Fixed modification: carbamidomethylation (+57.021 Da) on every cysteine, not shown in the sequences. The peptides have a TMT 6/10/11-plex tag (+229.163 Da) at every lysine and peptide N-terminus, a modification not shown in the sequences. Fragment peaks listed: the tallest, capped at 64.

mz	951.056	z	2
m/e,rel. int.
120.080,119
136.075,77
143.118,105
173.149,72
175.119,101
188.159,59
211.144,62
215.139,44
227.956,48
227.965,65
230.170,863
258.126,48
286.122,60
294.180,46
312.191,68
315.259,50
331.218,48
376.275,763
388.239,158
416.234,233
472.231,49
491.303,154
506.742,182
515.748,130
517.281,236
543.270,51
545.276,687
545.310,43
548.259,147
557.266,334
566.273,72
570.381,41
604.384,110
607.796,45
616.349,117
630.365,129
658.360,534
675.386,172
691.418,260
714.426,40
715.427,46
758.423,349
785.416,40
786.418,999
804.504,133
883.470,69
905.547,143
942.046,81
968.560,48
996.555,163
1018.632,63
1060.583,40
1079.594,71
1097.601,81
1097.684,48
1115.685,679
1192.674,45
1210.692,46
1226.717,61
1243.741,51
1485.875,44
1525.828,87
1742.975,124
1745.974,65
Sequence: GEELQPLTLSLDK - 0.99
Modifications: only the fixed ones | Calculated monoisotopic mass: 1900.0923 Da | Explained intensity: 75% | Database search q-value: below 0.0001 | Stretches of unproven order: G1-E2
Fragment assignments: 376.275 is y1, 491.303 is y2, 604.384 is y3, 691.418 is y4, 804.504 is y5, 905.547 is y6, 1018.632 is y7, 1115.685 is y8, 1243.741 is y9, 1485.875 is y11, 416.234 is b2, 545.276 is b3, 658.360 is b4, 786.418 is b5, 883.470 is b6, 996.555 is b7, 1097.601 is b8, 1210.692 is b9, 1525.828 is b12, 1097.684 is y8-H2O, 1226.717 is y9-NH3, 1079.594 is b8-H2O, 1192.674 is b9-H2O, 388.239 is a2, 517.281 is a3, 630.365 is a4, 758.423 is a5, 968.560 is a7, 942.046 is precursor-H2O++, 211.144 is PL internal, 215.139 is LT internal, 294.180 is PLT-H2O internal, 312.191 is PLT internal, 230.170 is whole tag

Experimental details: This sample is of Drosophila melanogaster origin. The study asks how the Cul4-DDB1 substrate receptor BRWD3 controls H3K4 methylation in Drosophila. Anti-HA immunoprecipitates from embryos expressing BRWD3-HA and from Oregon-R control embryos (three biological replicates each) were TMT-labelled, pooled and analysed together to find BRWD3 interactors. Experimental condition: material: embryos; time: 18-24 h after egg laying; extract: anti-HA immunoprecipitation; mixed conditions: BRWD3-HA IP and Oregon-R control IP, 3 replicates each. Digestion protease: trypsin. The instrument was Orbitrap Fusion, and the fragmentation method was HCD.